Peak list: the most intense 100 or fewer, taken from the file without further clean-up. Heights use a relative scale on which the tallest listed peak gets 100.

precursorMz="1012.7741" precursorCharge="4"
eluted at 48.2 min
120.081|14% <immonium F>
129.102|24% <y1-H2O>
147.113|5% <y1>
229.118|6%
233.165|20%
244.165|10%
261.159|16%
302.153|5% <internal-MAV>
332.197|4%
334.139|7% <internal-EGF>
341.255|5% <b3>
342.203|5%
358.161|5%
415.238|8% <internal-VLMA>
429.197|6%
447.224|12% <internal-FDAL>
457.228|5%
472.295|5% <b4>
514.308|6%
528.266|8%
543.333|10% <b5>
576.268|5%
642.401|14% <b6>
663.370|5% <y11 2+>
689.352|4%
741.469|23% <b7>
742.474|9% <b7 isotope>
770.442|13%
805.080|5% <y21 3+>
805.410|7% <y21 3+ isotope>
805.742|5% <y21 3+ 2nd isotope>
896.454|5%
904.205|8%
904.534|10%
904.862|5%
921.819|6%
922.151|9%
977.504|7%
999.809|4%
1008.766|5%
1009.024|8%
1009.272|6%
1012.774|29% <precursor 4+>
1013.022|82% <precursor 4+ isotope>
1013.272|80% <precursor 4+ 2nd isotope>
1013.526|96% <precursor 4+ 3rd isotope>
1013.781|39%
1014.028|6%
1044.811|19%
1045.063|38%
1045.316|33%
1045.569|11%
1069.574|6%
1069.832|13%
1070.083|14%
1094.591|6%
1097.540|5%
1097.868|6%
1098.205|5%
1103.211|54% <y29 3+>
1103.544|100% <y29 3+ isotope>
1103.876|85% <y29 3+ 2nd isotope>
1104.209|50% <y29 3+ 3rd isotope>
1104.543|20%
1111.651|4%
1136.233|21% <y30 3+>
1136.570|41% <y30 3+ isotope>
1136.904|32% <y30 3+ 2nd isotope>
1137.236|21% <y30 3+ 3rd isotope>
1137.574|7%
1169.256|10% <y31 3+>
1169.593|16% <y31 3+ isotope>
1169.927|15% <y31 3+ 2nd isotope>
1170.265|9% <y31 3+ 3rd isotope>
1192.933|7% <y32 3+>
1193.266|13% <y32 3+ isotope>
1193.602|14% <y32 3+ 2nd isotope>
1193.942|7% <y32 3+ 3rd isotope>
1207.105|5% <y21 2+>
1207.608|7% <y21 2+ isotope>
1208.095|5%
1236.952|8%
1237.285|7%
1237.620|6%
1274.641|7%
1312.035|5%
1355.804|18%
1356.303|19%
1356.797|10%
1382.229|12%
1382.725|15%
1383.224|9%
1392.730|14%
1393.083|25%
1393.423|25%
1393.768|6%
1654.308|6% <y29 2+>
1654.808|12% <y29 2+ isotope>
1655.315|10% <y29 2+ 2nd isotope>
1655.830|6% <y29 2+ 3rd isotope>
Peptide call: KVLMAVVPVDTVHMDVRPDTAEGFDALRSLAEYFQK
Reliability: 90%
Molecular formula: C181H287N47O54S2
Precursor mass error: +1.9 ppm
Explained intensity: 62%
Bonds covered: 8 of 35
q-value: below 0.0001

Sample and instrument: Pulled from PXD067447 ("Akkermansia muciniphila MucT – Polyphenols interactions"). Sample species: Akkermansia muciniphila ATCC BAA-835. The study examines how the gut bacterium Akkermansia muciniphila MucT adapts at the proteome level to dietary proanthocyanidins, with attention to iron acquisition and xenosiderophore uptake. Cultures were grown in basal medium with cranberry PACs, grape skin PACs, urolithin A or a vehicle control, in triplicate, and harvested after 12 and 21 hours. The sample: strain: MucT (ATCC BAA-835); material: cells; medium: basal medium; treatment: vehicle control; time: 21 h. Digestion was done with trypsin. Instrument = Orbitrap Exploris 480; fragmentation = HCD.